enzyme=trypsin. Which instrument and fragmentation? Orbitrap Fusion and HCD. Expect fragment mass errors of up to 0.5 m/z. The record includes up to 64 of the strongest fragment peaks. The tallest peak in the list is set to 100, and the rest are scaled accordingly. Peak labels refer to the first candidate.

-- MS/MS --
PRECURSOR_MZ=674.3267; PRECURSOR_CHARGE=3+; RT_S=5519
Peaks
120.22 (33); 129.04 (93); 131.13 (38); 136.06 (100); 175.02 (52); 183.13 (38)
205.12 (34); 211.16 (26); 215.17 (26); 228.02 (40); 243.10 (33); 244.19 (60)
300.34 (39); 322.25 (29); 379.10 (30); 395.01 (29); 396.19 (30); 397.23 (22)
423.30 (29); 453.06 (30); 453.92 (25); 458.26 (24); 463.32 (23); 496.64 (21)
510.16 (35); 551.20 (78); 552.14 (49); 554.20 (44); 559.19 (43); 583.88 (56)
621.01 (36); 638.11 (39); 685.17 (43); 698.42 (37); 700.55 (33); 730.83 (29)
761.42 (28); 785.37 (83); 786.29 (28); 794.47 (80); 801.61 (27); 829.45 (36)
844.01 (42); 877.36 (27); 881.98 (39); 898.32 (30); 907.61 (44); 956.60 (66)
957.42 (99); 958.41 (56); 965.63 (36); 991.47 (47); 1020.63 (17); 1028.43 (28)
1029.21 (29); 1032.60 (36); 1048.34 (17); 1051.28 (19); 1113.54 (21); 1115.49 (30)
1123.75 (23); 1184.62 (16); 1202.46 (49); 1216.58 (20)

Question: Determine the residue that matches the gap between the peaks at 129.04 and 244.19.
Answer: The spacing comes out at 115.15. That corresponds to aspartate (D), residue mass 115.03.

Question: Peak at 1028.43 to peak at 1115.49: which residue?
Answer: Observed 87.06, residue mass 87.03, matched to serine (S).

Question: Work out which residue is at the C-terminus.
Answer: R (arginine).

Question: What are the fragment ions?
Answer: 175.02 = y1 +R, 322.25 = y2 +F, 551.20 = y4 +TQ, 698.42 = y5 +F, 785.37 = y6 +S, 957.42 = y8 +GD, 1028.43 = y9 +A, 1115.49 = y10 +S, 1202.46 = y11 +S, 129.04 = b2 +GA, 244.19 = b3 +D, 120.22 = Imm-F, 136.06 = Imm-Y, 958.41 = y8+i

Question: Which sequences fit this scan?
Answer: GADYSVLLSSAGDSFTQFR [high]

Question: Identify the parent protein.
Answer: Apoptosis, caspase activation inhibitor L homeolog (aven.L, A1L2J7), residues 103 to 121.

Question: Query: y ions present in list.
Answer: y1, y2, y4, y5, y6, y8, y9, y10 and y11.

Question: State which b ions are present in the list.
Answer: b2 and b3.